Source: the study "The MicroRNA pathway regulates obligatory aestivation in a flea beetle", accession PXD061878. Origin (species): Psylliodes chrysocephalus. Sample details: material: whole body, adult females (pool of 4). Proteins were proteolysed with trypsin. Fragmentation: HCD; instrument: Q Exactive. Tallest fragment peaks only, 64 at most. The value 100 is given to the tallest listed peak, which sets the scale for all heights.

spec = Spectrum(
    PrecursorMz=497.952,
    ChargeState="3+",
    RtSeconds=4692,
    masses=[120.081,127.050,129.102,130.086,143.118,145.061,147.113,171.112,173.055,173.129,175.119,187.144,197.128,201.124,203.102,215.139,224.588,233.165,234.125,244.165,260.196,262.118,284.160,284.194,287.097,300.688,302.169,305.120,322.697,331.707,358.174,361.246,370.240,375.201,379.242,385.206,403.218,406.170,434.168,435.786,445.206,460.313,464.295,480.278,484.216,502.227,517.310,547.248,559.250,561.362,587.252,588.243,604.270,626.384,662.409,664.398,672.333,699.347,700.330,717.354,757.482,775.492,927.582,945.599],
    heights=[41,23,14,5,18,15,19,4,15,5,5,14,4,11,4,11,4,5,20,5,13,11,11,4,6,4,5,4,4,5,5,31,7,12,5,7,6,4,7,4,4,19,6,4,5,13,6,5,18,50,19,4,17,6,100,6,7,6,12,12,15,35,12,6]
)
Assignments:
ion	m/z
immonium F	120.08
y1-H2O	129.10
y1-NH3	130.09
int. LG-CO	143.12
a2	145.06
y1	147.11
int. LG	171.11
b2	173.06
int. TV-CO	173.13
int. LT-CO	187.14
int. LT-H2O	197.13
int. TV	201.12
int. TT	203.10
int. LT	215.14
int. NF-CO	234.13
y2	260.20
int. NF	262.12
int. TTV-H2O	284.16
b3	287.10
int. TTV	302.17
y6-H2O++	322.70
y6++	331.71
y3	361.25
int. NFL	375.20
y7-H2O++	379.24
int. TTVT	403.22
a4	406.17
b4	434.17
y8-H2O++	435.79
y4	460.31
y9-H2O++	464.30
b5	547.25
y5	561.36
b6-NH3	587.25
b6	604.27
y6	662.41
b7-H2O	699.35
b7-NH3	700.33
b7	717.35
y7-H2O	757.48
y7	775.49
y9-H2O	927.58
y9	945.60
Proposed peptide: GDNFLGILTTVTIK
Match confidence: 99%
Molecular formula: C68H114N16O21 | Theoretical neutral mass: 1490.8344 Da | Intensity explained: 81% | Backbone bonds with an ion: 12 of 13 | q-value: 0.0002 | Precursor neutral mass: 1490.834 Da